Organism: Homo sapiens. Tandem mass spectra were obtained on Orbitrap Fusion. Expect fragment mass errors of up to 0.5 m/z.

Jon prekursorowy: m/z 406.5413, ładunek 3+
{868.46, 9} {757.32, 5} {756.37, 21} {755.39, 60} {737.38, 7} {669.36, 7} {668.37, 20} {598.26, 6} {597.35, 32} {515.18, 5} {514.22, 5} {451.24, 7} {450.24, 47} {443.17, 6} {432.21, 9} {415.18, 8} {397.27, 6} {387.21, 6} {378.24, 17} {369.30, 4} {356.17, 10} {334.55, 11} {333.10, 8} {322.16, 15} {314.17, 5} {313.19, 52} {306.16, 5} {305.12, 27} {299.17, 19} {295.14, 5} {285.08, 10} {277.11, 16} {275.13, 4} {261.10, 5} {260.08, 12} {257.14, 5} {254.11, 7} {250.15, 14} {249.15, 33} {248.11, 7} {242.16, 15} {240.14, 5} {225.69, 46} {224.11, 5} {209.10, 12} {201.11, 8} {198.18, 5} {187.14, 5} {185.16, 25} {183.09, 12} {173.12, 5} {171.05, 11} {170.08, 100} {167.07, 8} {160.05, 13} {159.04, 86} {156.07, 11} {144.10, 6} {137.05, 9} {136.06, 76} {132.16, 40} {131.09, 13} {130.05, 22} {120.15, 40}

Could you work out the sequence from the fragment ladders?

With a charge of 3+, the precursor at m/z 406.5413 amounts to 1216.602 Da as a neutral molecule.

Start at 19.018 (water plus a proton) and follow the y series from the C-terminus:
y? 185.16: +166.14 = an unresolved gap
y? 242.16: +57.00 = G
y? 313.19: +71.03 = A
y? 450.24: +137.05 = H
y? 597.35: +147.11 = F
y? 668.37: +71.02 = A
y? 755.39: +87.02 = S
y? 868.46: +113.07 = L/I
From the final y ion to the full peptide (MH+): 349.15 = a gap, perhaps W + Y

Partial sequence: [gap 349.15]LSAFHAG[gap 166.14]. Mass does not tell L from I, so L stands for either.

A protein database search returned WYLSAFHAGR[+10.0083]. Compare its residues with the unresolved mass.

WY weighs 349.143, for the gap of 349.15.
R[+10.0083] weighs 166.109, for the gap of 166.14.
The whole peptide comes to 1216.602 Da, against 1216.602 measured.

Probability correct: 0.99
Fragment matches:
- 185.16: y1
- 242.16: y2
- 313.19: y3
- 450.24: y4
- 225.69: y4++
- 597.35: y5
- 299.17: y5++
- 668.37: y6
- 334.55: y6++
- 755.39: y7
- 378.24: y7++
- 868.46: y8
- 224.11: y2-H2O
- 295.14: y3-H2O
- 432.21: y4-H2O
- 737.38: y7-H2O
- 369.30: y7-H2O++
- 322.16: a2
- 120.15: F immonium
- 136.06: Y immonium
- 159.04: W immonium
- 451.24: y4 isotope
- 598.26: y5 isotope
- 669.36: y6 isotope
- 756.37: y7 isotope